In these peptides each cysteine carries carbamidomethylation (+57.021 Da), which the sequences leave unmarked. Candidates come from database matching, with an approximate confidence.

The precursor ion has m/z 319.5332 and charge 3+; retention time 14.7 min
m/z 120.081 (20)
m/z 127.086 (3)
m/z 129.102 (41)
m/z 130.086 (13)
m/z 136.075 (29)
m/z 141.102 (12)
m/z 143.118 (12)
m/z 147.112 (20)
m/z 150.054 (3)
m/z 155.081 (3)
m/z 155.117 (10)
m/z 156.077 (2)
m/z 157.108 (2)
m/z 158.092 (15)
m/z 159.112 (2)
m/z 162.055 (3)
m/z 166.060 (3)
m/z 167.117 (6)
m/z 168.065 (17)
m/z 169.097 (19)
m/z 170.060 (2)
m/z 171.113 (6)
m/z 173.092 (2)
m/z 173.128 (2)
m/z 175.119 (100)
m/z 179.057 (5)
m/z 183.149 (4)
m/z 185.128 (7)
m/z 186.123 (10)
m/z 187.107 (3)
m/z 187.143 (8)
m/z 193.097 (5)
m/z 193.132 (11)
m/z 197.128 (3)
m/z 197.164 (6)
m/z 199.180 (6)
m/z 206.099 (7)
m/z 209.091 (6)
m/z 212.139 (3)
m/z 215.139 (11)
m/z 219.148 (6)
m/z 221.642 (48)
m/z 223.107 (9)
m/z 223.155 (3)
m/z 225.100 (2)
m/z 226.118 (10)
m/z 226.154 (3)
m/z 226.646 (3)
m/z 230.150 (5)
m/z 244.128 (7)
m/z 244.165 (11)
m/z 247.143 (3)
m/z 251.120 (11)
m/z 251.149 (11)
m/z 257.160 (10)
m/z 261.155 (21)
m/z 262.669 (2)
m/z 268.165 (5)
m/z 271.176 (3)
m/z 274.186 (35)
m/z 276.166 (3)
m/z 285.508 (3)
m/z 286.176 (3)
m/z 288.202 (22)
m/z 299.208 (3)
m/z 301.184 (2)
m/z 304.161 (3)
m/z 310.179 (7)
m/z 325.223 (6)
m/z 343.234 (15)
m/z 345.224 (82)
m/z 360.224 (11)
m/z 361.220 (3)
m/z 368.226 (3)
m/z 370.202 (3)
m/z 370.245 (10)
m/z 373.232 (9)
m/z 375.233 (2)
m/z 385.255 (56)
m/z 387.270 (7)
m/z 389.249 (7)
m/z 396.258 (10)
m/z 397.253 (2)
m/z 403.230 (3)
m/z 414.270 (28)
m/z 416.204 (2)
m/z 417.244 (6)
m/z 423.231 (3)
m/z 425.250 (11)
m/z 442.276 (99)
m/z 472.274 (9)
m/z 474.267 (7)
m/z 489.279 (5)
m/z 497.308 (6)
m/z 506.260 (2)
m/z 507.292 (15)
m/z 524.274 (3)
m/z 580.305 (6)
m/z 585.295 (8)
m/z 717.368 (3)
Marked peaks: 175.119: y1; 274.186: y2; 345.224: y3; 442.276: y4; 221.642: y4++; 230.150: b2; 343.234: b3; 414.270: b4; 157.108: y1-H2O; 158.092: y1-NH3; 257.160: y2-NH3; 425.250: y4-NH3; 212.139: b2-H2O; 325.223: b3-H2O; 396.258: b4-H2O; 497.308: b5-H2O; 141.102: int PA-CO; 143.118: int AV-CO; 155.081: int AT-H2O; 169.097: int PA; 171.113: int AV; 173.092: int AT; 185.128: int LA; 187.143: int TL-CO; 197.128: int TL-H2O; 215.139: int TL; 268.165: int PAV; 286.176: int TLA
Suggested sequence: KTLATPAVR
Confidence in the match: 0.99
Alternatives: n/a
PTMs: none; Formula: C42H77N13O12; Mass error: -3.9 ppm; Backbone bonds with an ion: 7 of 8; Source protein: Lipoamide acyltransferase component of branched-chain alpha-keto acid dehydrogenase complex, mitochondrial (DBT, P11182); Residues: 170-178; Species: Homo sapiens; Precursor neutral mass: 955.578 Da

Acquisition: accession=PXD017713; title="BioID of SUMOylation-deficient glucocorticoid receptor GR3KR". The sample material stems from Homo sapiens. Biotinylated proteins purified on Strep-Tactin beads, eluted with biotin, reduced, alkylated, trypsin digested, C18 cleanup; nanoLC C18 60-min gradient on Orbitrap Elite, DDA top20 CID in ion trap. Sample details: strain: Flp-In 293 T-REx; material: cells; genotype: BirA*-GR3KR SUMOylation-deficient glucocorticoid receptor (K277,293,703R), tetracycline-inducible; treatment: dexamethasone; time: 6 h; extract: Strep-Tactin biotin pull-down. The protease here was trypsin. Precursors were fragmented using HCD; instrument: LTQ Orbitrap Elite.